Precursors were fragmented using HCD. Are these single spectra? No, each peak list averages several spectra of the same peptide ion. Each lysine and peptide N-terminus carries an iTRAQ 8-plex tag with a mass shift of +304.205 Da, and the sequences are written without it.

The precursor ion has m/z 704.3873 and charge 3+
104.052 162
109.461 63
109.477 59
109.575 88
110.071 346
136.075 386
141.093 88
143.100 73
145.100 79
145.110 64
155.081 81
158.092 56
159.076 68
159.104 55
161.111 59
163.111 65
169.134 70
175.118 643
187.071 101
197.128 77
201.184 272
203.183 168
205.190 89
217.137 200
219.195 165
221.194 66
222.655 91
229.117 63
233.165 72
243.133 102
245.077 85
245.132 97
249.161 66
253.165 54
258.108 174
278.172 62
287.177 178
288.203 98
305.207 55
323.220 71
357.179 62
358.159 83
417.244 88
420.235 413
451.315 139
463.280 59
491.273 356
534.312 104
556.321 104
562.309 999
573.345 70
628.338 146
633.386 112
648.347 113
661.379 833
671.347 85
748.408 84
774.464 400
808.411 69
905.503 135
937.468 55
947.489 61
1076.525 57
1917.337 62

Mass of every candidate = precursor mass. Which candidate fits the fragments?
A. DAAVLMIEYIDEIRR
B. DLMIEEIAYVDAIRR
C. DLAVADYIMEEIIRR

Selected: A, DAAVLMIEYIDEIRR.

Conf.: 99%
Ions assigned:
immonium M	104.052
immonium Y	136.075
y1-NH3	158.092
y1	175.118
internal LM-CO	217.137
y3++	222.655
internal ID	229.117
internal IE	243.133
internal DE	245.077
internal LM	245.132
y4-H2O++	278.172
y4++	287.177
cleaved tag	305.207
internal IDE	358.159
b1	420.235
a2	463.280
b2	491.273
a3	534.312
y4-NH3	556.321
b3	562.309
y4	573.345
a4	633.386
b4	661.379
y5-NH3	671.347
b5	774.464
b6	905.503
y7-NH3	947.489
y8-NH3	1076.525